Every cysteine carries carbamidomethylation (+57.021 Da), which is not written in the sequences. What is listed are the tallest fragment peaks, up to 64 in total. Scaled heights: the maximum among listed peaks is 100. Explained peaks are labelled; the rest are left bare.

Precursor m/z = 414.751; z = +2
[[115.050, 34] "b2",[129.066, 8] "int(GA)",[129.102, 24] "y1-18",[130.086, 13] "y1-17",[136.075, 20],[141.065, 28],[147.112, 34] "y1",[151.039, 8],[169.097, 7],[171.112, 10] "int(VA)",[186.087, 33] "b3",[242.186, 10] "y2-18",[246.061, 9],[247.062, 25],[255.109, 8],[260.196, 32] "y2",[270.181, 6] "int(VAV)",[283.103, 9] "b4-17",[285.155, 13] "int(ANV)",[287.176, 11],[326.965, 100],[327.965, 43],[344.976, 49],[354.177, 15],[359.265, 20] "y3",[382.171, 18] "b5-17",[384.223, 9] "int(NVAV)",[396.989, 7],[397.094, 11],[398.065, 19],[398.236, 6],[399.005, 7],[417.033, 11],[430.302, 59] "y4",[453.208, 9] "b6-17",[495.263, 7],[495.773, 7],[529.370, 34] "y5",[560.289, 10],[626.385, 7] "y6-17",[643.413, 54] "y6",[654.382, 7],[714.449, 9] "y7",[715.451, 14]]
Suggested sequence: GGANVAVLK
Reliability: 99%
Runners-up: none
Modified residues: none | Molecular formula: C36H65N11O11 | Calculated mass: 827.4865 Da | Explained intensity: 51% | Bonds covered: 7 of 8 | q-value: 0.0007 | Precursor neutral mass: 827.487 Da | Order not fixed by the main ion series: none

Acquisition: The sample: material: biological traces on historical clothing; extract: SDS-PAGE single band, trypsin digest. Protease: trypsin. The mass spectrometer used for acquisition was Orbitrap Astral.